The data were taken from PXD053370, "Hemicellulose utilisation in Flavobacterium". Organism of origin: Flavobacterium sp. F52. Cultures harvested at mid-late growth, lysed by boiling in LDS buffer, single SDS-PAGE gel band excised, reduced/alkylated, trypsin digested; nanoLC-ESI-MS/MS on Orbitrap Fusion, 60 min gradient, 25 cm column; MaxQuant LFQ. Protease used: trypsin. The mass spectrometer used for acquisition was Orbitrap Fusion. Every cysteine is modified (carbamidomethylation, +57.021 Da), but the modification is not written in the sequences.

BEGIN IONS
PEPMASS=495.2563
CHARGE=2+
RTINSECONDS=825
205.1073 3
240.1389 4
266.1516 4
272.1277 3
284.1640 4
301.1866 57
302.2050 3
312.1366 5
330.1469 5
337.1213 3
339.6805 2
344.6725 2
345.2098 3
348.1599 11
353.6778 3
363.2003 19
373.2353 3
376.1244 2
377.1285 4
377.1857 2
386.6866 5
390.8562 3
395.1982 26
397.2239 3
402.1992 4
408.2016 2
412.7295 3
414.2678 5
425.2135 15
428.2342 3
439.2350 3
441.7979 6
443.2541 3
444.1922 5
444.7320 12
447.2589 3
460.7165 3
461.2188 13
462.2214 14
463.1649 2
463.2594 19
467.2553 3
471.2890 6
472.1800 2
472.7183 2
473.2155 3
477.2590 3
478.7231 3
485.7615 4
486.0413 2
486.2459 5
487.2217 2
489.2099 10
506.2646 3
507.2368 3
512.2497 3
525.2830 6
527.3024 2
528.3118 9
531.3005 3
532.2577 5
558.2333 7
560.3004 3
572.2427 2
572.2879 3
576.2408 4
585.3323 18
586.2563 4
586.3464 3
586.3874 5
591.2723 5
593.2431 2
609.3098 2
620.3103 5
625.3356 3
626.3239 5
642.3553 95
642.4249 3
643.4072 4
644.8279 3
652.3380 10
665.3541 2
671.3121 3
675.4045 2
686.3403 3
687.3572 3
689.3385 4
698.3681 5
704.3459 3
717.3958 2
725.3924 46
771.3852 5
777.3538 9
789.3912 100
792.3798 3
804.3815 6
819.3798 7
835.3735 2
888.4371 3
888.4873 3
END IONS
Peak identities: 301.1866 (y3 +PGK); 414.2678 (y4 +L); 471.2890 (y5 +G); 528.3118 (y6 +G); 585.3323 (y7 +G); 642.3553 (y8 +G); 789.3912 (y9 +M(+15.99)); 395.1982 (y9^2); 444.7320 (y10^2 +V); 348.1599 (b3 +TVM(+15.99)); 576.2408 (b7); 284.1640 (y3-17); 625.3356 (y8-17); 725.3924 (y9-64); 363.2003 (y9-64^2); 386.6866 (y9-17^2); 330.1469 (b3-18); 444.1922 (b5-18); 558.2333 (b7-18); 671.3121 (b8-18); 463.2594 (precursor-64^2); 486.2459 (precursor-18^2)
Candidate: TVM(+15.99)GGGGLPGK (very high)
Intensity explained: 60% | Bonds covered: 8 of 10